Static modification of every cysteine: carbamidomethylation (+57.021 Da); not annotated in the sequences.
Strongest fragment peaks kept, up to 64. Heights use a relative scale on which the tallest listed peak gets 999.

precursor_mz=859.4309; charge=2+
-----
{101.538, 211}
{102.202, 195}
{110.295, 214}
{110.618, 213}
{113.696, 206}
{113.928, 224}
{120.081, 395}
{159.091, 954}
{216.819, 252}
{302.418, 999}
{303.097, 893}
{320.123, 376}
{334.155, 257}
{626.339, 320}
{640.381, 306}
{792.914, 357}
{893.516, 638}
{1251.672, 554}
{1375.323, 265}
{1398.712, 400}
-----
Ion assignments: 320.123 (y2); 640.381 (b5); 893.516 (b8); 1251.672 (b11); 626.339 (b11(2+)); 1398.712 (b12); 792.914 (b13(2+)); 334.155 (FW internal); 120.081 (imm. F); 159.091 (imm. W)
Possible peptides: {"LREQLGPVTQEFWD": 0.90}
Formula: C78H116N20O24; Monoisotopic mass: 1716.8471 Da; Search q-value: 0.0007; Observed mass: 1716.847 Da; Cleavage: one end was not made by the enzyme

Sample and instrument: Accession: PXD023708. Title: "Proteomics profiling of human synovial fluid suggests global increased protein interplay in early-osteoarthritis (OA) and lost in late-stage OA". Sample: Homo sapiens. The study profiles the synovial fluid proteome of patients with late-stage knee osteoarthritis (arthroplasty), early knee osteoarthritis (arthroscopy for degenerative meniscal tear) and deceased controls without knee osteoarthritis. It examines differential expression and protein co-expression across the groups. Samples were measured mainly by data-independent acquisition, with some data-dependent runs. Experimental condition: material: synovial fluid; clinical group: knee osteoarthritis. Proteolysis: trypsin. Instrument: Q Exactive HF-X; fragmentation: HCD.